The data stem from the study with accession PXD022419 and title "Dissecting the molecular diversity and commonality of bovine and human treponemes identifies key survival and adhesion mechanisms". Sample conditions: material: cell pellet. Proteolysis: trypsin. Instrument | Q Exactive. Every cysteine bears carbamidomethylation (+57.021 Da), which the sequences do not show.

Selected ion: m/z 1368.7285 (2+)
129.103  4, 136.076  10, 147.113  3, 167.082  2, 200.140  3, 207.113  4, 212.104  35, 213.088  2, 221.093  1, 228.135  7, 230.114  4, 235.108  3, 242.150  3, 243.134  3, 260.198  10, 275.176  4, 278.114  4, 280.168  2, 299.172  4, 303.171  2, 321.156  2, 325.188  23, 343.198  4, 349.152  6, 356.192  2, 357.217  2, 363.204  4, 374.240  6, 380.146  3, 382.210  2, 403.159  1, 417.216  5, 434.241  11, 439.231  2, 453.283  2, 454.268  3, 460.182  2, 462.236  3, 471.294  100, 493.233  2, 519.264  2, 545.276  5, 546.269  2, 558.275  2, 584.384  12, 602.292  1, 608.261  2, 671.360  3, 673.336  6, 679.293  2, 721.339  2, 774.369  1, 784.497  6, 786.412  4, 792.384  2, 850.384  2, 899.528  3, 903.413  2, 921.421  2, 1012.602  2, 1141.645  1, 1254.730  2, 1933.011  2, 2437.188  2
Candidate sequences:
1) AYGGLQTLADSEYLLELDSLIPNLK: confident, 99%
Modifications: none | Precursor error: +5.7 ppm | Cleavages seen: 14 of 24 | Residues whose order the peaks leave open: A1-Y2, Q6-L8, A9-L14, S19-L20
Assigned peaks: 129.103 is y1-H2O+, 136.076 is Imm-Y, 147.113 is y1+, 200.140 is int. NL-CO, 207.113 is a2+, 212.104 is int. PN, 221.093 is int. YG, 228.135 is int. NL, 230.114 is int. QT, 235.108 is b2+, 242.150 is int. LQ, 243.134 is int. LE, 260.198 is y2+, 278.114 is int. YGG, 299.172 is int. GLQ, 321.156 is a4+, 325.188 is int. IPN, 343.198 is int. LQT, 349.152 is b4+, 356.192 is int. GGLQ, 357.217 is y3-NH3+, 374.240 is y3+, 380.146 is int. SEY, 434.241 is a5+, 453.283 is y4-H2O+, 454.268 is y4-NH3+, 462.236 is b5+, 471.294 is y4+, 493.233 is int. SEYL, 584.384 is y5+, 673.336 is b7-H2O+, 784.497 is y7+, 786.412 is b8-H2O+, 899.528 is y8+, 1012.602 is y9+, 1141.645 is y10+, 1254.730 is y11+, 1933.011 is y17+